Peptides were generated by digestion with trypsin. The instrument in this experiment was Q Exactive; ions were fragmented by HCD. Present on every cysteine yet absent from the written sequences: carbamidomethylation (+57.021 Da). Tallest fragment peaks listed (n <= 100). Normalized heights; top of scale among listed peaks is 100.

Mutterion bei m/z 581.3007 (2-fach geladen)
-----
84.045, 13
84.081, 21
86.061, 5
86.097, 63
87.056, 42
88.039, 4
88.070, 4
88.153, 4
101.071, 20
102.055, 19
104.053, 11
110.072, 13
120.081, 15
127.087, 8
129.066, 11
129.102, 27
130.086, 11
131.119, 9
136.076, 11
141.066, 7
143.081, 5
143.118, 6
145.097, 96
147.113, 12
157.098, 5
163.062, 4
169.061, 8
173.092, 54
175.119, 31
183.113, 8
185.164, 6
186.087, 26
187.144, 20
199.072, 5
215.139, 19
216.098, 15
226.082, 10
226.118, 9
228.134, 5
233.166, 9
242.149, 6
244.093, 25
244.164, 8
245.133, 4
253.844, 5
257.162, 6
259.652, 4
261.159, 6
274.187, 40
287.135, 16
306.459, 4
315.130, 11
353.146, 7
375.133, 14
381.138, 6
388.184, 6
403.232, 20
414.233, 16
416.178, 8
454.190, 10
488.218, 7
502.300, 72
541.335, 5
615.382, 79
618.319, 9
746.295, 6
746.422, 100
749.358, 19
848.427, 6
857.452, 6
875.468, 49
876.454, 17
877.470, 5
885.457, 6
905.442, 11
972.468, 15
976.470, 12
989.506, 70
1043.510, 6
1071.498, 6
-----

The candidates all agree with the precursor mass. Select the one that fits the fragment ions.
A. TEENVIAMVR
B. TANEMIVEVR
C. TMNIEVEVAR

B, TANEMIVEVR. The b and y ions that match come to 2 for A, 11 for B and 1 for C.

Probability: 99%
Labelled peaks: y6 (746.422) | a2 (145.097) | y5 (615.382) | y4 (502.300) | y8 (989.506) | Imm-L/I (86.097) | b2 (173.092) | y7 (875.468) | Imm-N (87.056) | y2 (274.187) | y1 (175.119) | internal-AN (186.087) | internal-NE (244.093) | y3 (403.232) | Imm-E (102.055) | b3 (287.135) | internal-NE-CO (216.098) | internal-NEM (375.133) | Imm-E-H2O (84.045) | internal-ANE (315.130) | Imm-M (104.053) | internal-NE-H2O (226.082) | b4 (416.178) | internal-NEMI (488.218) | a4 (388.184) | y9-NH3 (1043.510) | y7-H2O (857.452) | y2-NH3 (257.162) | internal-MI (245.133)